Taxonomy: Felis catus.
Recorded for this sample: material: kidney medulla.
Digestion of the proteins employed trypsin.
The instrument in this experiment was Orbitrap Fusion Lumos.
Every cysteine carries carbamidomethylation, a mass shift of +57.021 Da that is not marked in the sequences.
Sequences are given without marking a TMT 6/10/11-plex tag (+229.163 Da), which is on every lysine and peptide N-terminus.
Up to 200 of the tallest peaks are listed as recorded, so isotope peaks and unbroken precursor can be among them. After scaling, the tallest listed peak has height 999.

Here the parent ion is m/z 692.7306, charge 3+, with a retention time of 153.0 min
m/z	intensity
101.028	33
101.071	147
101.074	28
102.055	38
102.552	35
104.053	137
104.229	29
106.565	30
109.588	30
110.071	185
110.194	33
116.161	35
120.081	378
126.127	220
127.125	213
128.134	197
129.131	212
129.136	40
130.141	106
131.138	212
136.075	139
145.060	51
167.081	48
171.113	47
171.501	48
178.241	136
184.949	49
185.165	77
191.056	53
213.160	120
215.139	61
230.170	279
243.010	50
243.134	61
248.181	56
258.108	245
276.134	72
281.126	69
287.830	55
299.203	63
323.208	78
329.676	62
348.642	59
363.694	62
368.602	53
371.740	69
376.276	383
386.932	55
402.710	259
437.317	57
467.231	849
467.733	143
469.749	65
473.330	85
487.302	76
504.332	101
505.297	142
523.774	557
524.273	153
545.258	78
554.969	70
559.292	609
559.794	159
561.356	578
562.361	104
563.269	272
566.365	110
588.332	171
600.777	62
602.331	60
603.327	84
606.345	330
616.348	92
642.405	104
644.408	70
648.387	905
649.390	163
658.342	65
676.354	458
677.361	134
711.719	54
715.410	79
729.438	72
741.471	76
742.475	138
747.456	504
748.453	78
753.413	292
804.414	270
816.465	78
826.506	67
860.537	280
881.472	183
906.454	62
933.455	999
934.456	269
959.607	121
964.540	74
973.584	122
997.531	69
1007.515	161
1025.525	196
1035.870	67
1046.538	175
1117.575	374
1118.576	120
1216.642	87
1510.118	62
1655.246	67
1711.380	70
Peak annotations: 101.071: immonium Q, 102.055: immonium E, 104.053: immonium M, 126.127: reporter, 127.125: reporter, 128.134: reporter, 129.131: reporter, 129.136: reporter, 130.141: reporter, 131.138: reporter, 230.170: whole tag, 376.276: y1, 504.332: y2, 545.258: b3-H2O, 561.356: y3, 562.361: y3 13C, 563.269: b3, 648.387: y4, 649.390: y4 13C, 658.342: b4-H2O, 676.354: b4, 677.361: b4 13C, 729.438: y5-H2O, 747.456: y5, 748.453: y5 13C, 804.414: b5, 860.537: y6, 933.455: b6, 934.456: b6 13C, 959.607: y7, 1046.538: b7, 1117.575: b8, 1118.576: b8 13C, 1216.642: b9
Rank 1: DMSIQELAVLVSGQK
Reliability: secure
Also possible: nothing close
Monoisotopic mass: 2075.1702 Da | Error: -0.1 ppm | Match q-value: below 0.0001 | Organism: Felis catus | Measured neutral mass: 2075.170 Da | Stretches of unproven order: D1-S3